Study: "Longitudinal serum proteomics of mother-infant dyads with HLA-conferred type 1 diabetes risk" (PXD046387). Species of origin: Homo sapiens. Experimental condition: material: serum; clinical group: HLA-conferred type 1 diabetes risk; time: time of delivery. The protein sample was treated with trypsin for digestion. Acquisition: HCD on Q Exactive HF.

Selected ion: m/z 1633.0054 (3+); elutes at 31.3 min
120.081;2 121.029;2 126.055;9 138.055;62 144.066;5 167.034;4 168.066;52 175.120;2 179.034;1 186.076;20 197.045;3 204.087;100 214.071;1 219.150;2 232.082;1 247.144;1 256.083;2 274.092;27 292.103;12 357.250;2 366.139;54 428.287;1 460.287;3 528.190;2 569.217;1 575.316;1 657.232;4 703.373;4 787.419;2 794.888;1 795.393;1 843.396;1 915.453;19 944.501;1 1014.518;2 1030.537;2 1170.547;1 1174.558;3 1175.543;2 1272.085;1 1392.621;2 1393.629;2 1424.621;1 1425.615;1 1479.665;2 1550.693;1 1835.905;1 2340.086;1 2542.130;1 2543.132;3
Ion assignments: -
Interpretation: unidentified
Neutral mass: 4895.994 Da